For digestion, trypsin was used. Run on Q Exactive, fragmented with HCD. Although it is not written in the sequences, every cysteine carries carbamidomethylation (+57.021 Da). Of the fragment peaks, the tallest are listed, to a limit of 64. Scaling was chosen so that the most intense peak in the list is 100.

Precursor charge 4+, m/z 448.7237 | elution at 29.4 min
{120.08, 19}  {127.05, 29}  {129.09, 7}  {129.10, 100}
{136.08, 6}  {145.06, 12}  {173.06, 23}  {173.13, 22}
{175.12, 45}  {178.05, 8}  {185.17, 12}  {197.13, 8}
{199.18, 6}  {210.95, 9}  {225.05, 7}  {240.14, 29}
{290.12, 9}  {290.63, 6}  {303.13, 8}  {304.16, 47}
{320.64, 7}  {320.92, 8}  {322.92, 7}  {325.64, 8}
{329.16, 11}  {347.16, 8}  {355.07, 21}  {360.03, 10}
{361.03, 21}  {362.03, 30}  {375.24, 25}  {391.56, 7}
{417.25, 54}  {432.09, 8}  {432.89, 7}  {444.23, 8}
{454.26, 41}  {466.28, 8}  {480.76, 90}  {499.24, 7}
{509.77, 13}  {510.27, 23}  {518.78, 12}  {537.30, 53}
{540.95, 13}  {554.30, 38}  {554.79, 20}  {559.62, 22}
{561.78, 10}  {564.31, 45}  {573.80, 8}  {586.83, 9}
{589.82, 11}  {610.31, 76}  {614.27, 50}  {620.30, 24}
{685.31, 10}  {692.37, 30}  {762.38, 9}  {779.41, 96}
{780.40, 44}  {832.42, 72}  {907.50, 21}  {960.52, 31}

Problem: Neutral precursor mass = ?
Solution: It is 1790.866 Da, since (m/z − 1.00728) × 4 gives that value.

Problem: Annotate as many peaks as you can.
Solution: y1 +R = 175.12, y2 +E = 304.16, y3 +I = 417.25, y4 +F = 564.31, y5 +Q = 692.37, y6 +S = 779.41, y7 +K = 907.50, y7^2 = 454.26, y8^2 +E = 518.78, y9^2 +A = 554.30, y10^2 +A = 589.82, y16^3 = 559.62, b2 +DG = 173.06, b7 = 614.27, b8 +A = 685.31, y6-NH3 = 762.38, y8-H2O^2 = 509.77, a2 = 145.06, precursor-H2O^4 = 444.23, Imm-F = 120.08

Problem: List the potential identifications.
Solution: DGGRGGNAAEKSQFIER
Certainty: 99%

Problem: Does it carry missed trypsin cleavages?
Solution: The sequence shows 2: after R4 and K11.

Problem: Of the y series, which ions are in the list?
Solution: y1, y2, y3, y4, y5, y6, y7, y8, y9, y10 and y16.

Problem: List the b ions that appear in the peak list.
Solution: b2, b7 and b8.